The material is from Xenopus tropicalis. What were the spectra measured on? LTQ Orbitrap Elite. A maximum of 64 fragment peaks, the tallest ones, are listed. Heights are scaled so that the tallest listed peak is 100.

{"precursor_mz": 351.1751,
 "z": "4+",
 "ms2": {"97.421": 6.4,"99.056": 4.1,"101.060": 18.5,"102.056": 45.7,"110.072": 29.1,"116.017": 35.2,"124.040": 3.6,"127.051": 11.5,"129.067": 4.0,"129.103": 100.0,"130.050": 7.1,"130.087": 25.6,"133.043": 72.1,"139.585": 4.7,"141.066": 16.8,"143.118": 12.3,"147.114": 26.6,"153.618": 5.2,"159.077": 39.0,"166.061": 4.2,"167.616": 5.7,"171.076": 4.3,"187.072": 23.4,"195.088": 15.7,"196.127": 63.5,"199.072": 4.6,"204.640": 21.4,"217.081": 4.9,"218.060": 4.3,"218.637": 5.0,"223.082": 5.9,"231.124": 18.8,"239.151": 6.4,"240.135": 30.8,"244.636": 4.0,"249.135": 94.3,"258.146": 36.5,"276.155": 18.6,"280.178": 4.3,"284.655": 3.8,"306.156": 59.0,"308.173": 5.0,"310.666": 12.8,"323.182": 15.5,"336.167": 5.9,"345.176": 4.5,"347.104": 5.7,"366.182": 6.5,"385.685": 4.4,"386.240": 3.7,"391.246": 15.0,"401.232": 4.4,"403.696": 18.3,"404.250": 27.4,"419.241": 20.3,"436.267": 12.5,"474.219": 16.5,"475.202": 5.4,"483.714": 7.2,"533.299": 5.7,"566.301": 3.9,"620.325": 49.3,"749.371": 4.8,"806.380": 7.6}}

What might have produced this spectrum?
KHGLC[+57.0215]GESEKEK
Certainty: 0.99
Not ruled out: n/a

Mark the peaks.
immonium E (102.056), immonium H (110.072), y(1)-18 (129.103), y(1)-17 (130.087), immonium C(cam) (133.043), y(1) (147.114), int(GE-28) (159.077), int(GE) (187.072), int(HG) (195.088), int(ES-18) (199.072), int(ES) (217.081), int(C[+57.0215]G) (218.060), b(4)^2 (218.637), b(2)-17 (249.135), y(2)-18 (258.146), y(2) (276.155), b(3)-17 (306.156), int(HGL) (308.173), y(5)^2 (310.666), b(3) (323.182), int(SEK) (345.176), int(C[+57.0215]GE) (347.104), y(6)-18^2 (366.182), y(3)-18 (386.240), y(7)^2 (403.696), y(3) (404.250), b(4)-17 (419.241), b(4) (436.267), int(ESEK) (474.219), y(8)-17^2 (475.202), y(8)^2 (483.714), y(5) (620.325), y(6) (749.371)

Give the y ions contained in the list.
y1, y2, y3, y5, y6, y7 and y8.

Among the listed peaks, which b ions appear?
b3 and b4.

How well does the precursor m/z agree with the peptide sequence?
Calculation gives m/z 351.1752, hence an error of -0.4 ppm.